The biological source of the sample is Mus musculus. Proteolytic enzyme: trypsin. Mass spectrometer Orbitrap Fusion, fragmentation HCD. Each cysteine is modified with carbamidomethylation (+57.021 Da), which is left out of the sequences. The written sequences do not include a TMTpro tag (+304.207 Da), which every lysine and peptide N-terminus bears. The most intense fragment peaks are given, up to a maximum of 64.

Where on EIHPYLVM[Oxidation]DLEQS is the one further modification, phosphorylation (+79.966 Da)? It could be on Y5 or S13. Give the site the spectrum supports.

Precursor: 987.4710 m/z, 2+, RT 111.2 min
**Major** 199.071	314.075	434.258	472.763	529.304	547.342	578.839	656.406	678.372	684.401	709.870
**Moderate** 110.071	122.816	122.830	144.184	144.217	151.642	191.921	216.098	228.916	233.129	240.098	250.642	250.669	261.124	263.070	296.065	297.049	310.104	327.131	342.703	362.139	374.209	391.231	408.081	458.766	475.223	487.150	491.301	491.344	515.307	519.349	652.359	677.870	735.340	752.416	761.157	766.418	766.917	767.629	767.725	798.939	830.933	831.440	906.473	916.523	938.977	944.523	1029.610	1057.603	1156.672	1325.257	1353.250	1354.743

The answer is S13, corresponding to EIHPYLVM[Oxidation]DLEQS[Phospho]. Fits S13, not Y5: b6++ at 529.304, b7++ at 578.839 and b9++ at 709.870.

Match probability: 0.99
What each peak is:
110.071	immonium H
216.098	y2-H3PO4+
233.129	int PY-CO
261.124	int PY
263.070	int M[Oxidation]D
296.065	y2-H2O+
297.049	y2-NH3+
314.075	y2+
362.139	int VM[Oxidation]D
374.209	int PYL
434.258	b1+
475.223	int LVM[Oxidation]D
519.349	a2+
529.304	b6++
547.342	b2+
578.839	b7++
652.359	b8++
656.406	a3+
684.401	b3+
709.870	b9++
735.340	int PYLVM[Oxidation]D
766.418	b10++
766.917	b10++ M+1
830.933	b11++
916.523	a5+
944.523	b5+
1029.610	a6+
1057.603	b6+
1156.672	b7+
1354.743	b9-CH4SO+